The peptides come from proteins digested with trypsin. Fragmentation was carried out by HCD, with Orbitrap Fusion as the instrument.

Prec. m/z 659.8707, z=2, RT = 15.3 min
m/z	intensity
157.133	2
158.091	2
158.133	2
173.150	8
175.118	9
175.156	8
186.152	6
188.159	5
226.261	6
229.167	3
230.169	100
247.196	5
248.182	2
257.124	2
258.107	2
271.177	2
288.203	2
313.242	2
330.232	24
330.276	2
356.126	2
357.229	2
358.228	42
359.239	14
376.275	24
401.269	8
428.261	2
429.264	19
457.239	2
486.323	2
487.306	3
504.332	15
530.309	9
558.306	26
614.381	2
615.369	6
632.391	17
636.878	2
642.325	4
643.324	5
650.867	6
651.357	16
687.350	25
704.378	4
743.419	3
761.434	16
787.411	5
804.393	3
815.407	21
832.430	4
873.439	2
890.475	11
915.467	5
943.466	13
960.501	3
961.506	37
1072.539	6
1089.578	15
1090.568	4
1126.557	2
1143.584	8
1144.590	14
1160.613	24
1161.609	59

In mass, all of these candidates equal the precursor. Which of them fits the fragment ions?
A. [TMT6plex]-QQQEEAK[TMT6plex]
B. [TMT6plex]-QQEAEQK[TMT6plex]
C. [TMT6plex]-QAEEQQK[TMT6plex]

Choice C ([TMT6plex]-QAEEQQK[TMT6plex]). Ion types: b and y; matched: 4 for A, 6 for B and 12 for C.

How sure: secure, 99%
Fragment ions:
- 230.17: cleaved tag
- 257.12: internal QQ
- 258.11: internal EQ
- 330.23: a1
- 358.23: b1
- 376.28: y1
- 401.27: a2
- 429.26: b2
- 486.32: y2-H2O
- 487.31: y2-NH3
- 504.33: y2
- 530.31: a3
- 558.31: b3
- 614.38: y3-H2O
- 615.37: y3-NH3
- 632.39: y3
- 650.87: precursor-H2O^2+
- 651.36: precursor-NH3^2+
- 687.35: b4
- 743.42: y4-H2O
- 761.43: y4
- 787.41: a5
- 815.41: b5
- 890.48: y5
- 915.47: a6
- 943.47: b6
- 961.51: y6